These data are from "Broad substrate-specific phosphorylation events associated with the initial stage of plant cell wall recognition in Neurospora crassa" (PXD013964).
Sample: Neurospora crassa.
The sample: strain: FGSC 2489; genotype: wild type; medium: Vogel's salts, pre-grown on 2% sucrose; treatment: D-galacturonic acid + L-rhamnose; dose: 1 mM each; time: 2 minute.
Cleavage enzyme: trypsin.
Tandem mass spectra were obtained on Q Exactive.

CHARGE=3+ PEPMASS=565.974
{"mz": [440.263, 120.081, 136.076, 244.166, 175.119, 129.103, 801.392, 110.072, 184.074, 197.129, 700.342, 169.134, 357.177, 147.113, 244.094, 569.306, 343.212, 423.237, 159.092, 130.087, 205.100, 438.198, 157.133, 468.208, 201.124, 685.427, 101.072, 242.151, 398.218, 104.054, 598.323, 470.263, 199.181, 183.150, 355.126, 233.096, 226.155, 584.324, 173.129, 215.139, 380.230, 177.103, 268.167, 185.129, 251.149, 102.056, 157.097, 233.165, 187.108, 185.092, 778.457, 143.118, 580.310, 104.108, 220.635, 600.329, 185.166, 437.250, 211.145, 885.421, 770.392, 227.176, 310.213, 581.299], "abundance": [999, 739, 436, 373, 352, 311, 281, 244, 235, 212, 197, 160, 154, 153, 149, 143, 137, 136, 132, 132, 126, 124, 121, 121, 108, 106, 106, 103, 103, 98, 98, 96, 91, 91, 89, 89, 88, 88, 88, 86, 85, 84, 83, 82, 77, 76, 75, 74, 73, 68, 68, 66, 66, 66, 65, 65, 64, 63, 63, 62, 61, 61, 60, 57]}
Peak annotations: 440.263 is y4, 175.119 is y1, 801.392 is y7, 700.342 is y6, 357.177 is internal-DGAL, 244.094 is b2, 569.306 is y5, 343.212 is y3, 423.237 is y4-NH3, 468.208 is b5-NH3, 101.072 is a1, 242.151 is internal-GAL, 104.054 is M immonium, 598.323 is b6, 355.126 is b4-NH3, 102.056 is E immonium, 580.310 is b6-H2O, 220.635 is y4++, 581.299 is b6-NH3
Proposed peptide: QDGALLLAITMEPPAR
Probability: 0.99
Mods: none
Formula: C74H126N20O23S
Backbone bonds with an ion: 8 of 15
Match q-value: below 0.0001
Protein: Fatty acid synthase subunit alpha (cel-1, V5IMT9)
Protein's organism: Neurospora crassa
Neutral mass: 1694.900 Da
Order not shown by the fragments: Q1-D2, G3-L6, L7-I9, P14-A15